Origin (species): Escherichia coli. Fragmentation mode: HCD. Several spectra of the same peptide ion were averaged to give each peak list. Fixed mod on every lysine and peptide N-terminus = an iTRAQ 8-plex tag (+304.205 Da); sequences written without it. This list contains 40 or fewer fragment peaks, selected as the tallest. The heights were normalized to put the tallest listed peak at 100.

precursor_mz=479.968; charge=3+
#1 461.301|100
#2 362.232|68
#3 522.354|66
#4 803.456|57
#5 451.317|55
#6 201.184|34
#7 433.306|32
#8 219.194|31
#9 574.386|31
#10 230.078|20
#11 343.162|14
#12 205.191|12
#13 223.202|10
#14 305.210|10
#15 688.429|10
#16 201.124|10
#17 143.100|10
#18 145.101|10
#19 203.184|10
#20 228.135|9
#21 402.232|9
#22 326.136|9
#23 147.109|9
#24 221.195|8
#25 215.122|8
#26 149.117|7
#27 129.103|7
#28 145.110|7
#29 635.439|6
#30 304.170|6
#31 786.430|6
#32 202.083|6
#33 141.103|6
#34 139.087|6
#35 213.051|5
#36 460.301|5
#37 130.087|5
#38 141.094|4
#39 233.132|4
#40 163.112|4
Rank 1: GVLNDLAK (confidence 0.95)
Mods: only the fixed ones
Bond coverage: 7 of 7
Residues whose order the peaks leave open: none
Fragment ions:
451.317: y1 +K
522.354: y2 +A
635.439: y3 +L
362.232: b1 +G
461.301: b2 +V
574.386: b3 +L
688.429: b4 +N
803.456: b5 +D
786.430: b5-NH3
433.306: a2
202.083: int(ND-CO)
228.135: int(LN)
230.078: int(ND)
343.162: int(LND)
305.210: intact tag